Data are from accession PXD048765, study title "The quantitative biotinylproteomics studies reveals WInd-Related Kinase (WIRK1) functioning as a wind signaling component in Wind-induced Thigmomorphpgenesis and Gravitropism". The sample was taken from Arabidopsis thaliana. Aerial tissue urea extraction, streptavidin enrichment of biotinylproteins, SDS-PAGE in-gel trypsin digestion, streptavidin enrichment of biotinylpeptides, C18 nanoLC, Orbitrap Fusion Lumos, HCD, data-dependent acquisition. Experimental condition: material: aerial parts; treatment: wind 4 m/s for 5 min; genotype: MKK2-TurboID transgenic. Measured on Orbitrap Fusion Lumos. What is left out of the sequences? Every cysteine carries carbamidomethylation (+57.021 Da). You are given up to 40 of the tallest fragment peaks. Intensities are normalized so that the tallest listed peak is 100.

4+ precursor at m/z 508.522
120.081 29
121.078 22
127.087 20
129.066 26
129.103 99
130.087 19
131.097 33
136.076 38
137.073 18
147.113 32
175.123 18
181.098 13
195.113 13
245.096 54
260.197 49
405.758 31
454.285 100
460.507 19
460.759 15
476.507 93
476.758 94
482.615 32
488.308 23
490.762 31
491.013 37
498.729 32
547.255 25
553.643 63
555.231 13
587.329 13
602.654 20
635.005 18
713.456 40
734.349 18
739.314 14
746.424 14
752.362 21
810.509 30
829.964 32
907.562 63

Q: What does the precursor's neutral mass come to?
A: Multiplying (m/z − 1.00728) by 4 gives a neutral mass of 2030.059 Da.

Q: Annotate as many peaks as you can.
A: 120.081 = imm(F); 129.066 = b2; 129.103 = y1-H2O; 130.087 = y1-NH3; 136.076 = imm(Y); 147.113 = y1; 195.113 = PP internal; 245.096 = PM[Oxidation] internal; 260.197 = y2; 405.758 = y7++; 454.285 = y8++; 476.507 = y16++++; 476.758 = y16++++ 13C; 488.308 = y4; 490.762 = y17++++; 491.013 = y17++++ 13C; 553.643 = y14+++; 602.654 = y15+++; 635.005 = y16+++; 713.456 = y6; 739.314 = PM[Oxidation]PSFY internal; 752.362 = PSFYKE internal; 810.509 = y7; 829.964 = y14++; 907.562 = y8

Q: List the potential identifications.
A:
  AGPM[Oxidation]PSFYKEPPPKVELK, probability 99%